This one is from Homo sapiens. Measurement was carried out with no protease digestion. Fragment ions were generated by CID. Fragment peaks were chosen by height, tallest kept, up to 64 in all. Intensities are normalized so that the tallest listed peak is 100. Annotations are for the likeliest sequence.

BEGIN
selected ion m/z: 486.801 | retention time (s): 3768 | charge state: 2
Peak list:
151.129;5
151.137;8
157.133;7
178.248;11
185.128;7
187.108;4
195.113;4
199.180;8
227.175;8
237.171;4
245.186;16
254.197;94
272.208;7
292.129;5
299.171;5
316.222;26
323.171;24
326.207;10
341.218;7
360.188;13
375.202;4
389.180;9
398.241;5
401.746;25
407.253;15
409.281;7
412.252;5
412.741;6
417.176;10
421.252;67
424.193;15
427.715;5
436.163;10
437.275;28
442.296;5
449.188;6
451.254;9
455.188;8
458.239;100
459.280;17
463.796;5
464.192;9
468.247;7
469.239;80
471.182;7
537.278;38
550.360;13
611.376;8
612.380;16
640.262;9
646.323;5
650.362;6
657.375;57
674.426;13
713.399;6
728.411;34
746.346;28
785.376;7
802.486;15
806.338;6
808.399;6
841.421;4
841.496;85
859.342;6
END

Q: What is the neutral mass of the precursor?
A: That works out to 971.587 Da: (m/z − 1.00728) × 2.

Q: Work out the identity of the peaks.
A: 245.186: y2 | 316.222: y3 | 674.426: y6 | 802.486: y7 | 401.746: y7 2+ | 299.171: b3 | 657.375: b6 | 728.411: b7 | 841.496: b8 | 421.252: b8 2+ | 227.175: y2-H2O | 412.741: b8-NH3 2+

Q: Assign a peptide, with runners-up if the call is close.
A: GLQKMVALL
Assignment confidence: 0.99